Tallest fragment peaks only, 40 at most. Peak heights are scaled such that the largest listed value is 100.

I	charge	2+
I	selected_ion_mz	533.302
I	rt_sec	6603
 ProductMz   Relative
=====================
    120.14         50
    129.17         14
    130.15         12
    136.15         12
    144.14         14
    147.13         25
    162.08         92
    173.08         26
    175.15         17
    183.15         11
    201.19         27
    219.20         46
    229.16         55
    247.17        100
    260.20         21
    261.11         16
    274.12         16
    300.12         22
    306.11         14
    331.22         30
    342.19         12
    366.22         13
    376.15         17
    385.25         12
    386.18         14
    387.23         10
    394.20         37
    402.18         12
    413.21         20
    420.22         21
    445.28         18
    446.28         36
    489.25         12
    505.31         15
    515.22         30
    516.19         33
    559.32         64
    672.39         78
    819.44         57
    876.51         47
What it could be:
#1 [+42.0106]-FGFLLDALK (confidence 80%)
Precursor neutral mass: 1064.589 Da
Marked peaks:
m/z 147.13: y1 +K
m/z 260.20: y2 +L
m/z 331.22: y3 +A
m/z 446.28: y4 +D
m/z 559.32: y5 +L
m/z 672.39: y6 +L
m/z 819.44: y7 +F
m/z 876.51: y8 +G
m/z 247.17: b2 +[+42.0106]-FG
m/z 394.20: b3 +F
m/z 129.17: y1-H2O
m/z 229.16: b2-H2O
m/z 376.15: b3-H2O
m/z 489.25: b4-H2O
m/z 162.08: a1
m/z 219.20: a2
m/z 366.22: a3
m/z 120.14: Imm-F

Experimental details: The material is from Salmonella phage SPN3US. Recorded for this sample: material: cells; medium: M9CA medium with glucose. Protein digestion was performed with trypsin. The measurements were made on Orbitrap Fusion Lumos. Fragment m/z values are accurate only to about 0.5.